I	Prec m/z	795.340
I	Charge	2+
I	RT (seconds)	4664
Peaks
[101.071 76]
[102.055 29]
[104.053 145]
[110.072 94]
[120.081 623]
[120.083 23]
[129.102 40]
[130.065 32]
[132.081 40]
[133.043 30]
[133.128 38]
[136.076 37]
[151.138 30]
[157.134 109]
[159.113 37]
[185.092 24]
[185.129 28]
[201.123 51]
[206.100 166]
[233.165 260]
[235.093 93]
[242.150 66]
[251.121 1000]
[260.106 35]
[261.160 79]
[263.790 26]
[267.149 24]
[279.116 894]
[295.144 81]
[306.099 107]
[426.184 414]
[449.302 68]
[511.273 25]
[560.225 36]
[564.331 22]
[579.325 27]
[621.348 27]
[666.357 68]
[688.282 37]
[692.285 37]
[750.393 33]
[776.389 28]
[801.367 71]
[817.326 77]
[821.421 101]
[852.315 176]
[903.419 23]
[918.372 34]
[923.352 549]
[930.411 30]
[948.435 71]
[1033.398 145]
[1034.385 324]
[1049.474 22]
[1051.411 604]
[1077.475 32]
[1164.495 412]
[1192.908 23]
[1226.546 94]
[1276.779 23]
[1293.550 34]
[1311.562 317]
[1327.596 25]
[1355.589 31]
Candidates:
- MFFIQAC[Carbamidomethyl]RGDETD (0.99)
Modifications: carbamidomethylation on C7
Bonds covered: 8 of 12
Protein's organism: Homo sapiens
Precursor neutral mass: 1588.665 Da
Residues whose order the peaks leave open: M1-F2, R8-D10, T12-D13
Assignments: 101.071: Q immonium, 102.055: E immonium, 104.053: M immonium, 120.081: F immonium, 133.043: C(cam) immonium, 233.165: int FI-CO, 235.093: y2, 242.150: int IQ, 251.121: a2, 261.160: int FI, 267.149: int FF-CO, 279.116: b2, 295.144: int FF, 426.184: b3, 692.285: y6, 852.315: y7, 923.352: y8, 1033.398: y9-H2O, 1034.385: y9-NH3, 1051.411: y9, 1164.495: y10, 1226.546: b10, 1293.550: y11-H2O, 1311.562: y11, 1327.596: a11, 1355.589: b11

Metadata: This sample is of Homo sapiens origin. Conditions of this sample: material: T lymphocyte nuclei; extract: TiO2 phosphopeptide enrichment; silac mix: resting vs IL-2 stimulated 5 min. Precursors were fragmented using HCD.